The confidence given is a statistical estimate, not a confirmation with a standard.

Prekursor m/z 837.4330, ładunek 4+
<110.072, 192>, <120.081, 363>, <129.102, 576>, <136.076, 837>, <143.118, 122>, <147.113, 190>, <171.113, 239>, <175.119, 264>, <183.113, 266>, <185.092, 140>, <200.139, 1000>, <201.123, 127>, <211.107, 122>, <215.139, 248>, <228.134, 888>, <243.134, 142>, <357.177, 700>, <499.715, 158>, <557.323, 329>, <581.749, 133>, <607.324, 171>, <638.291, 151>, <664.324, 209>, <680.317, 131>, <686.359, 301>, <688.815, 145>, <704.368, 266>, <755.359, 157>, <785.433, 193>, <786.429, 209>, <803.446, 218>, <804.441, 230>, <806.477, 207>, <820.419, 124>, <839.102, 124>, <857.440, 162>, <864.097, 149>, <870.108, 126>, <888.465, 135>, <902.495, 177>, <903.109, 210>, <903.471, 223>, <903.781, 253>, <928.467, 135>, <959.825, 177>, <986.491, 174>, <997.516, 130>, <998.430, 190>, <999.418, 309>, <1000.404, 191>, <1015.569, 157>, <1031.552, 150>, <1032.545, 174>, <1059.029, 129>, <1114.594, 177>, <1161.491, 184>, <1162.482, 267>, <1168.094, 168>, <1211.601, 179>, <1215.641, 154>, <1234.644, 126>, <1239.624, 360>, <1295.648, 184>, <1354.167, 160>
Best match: NLELGLTQGSFAFIHKDFDVKETFFN(+0.98)LSK, probability 0.90
Mods: deamidation on N26
Protein match: Protein Z-dependent protease inhibitor (SERPINA10, Q9UK55)
Observed mass: 3345.703 Da
Residues the ladder does not order: N1-L2, G5-L6, T7-Q8, G9-I14, H15-D19, T23-S28
Peak assignments:
<110.072, 192> imm H, <120.081, 363> imm F, <129.102, 576> y(1)-H2O, <136.076, 837> n/a, <143.118, 122> n/a, <147.113, 190> y(1), <171.113, 239> n/a, <175.119, 264> n/a, <183.113, 266> n/a, <185.092, 140> n/a, <200.139, 1000> a(2), <201.123, 127> n/a, <211.107, 122> b(2)-NH3, <215.139, 248> n/a, <228.134, 888> b(2), <243.134, 142> n/a, <357.177, 700> b(3), <499.715, 158> n/a, <557.323, 329> n/a, <581.749, 133> n/a, <607.324, 171> y(10)++, <638.291, 151> n/a, <664.324, 209> n/a, <680.317, 131> n/a, <686.359, 301> n/a, <688.815, 145> n/a, <704.368, 266> n/a, <755.359, 157> n/a, <785.433, 193> n/a, <786.429, 209> n/a, <803.446, 218> n/a, <804.441, 230> n/a, <806.477, 207> n/a, <820.419, 124> n/a, <839.102, 124> n/a, <857.440, 162> y(7), <864.097, 149> n/a, <870.108, 126> n/a, <888.465, 135> n/a, <902.495, 177> n/a, <903.109, 210> y(23)+++, <903.471, 223> n/a, <903.781, 253> n/a, <928.467, 135> y(15)++, <959.825, 177> y(25)+++, <986.491, 174> y(8), <997.516, 130> y(26)+++, <998.430, 190> n/a, <999.418, 309> n/a, <1000.404, 191> n/a, <1015.569, 157> n/a, <1031.552, 150> n/a, <1032.545, 174> n/a, <1059.029, 129> b(19)-NH3++, <1114.594, 177> y(9), <1161.491, 184> n/a, <1162.482, 267> n/a, <1168.094, 168> n/a, <1211.601, 179> n/a, <1215.641, 154> n/a, <1234.644, 126> n/a, <1239.624, 360> y(21)++, <1295.648, 184> n/a, <1354.167, 160> y(23)++

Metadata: In terms of species, the sample is from Homo sapiens. For digestion, trypsin was used. The experiment used HCD for fragmentation.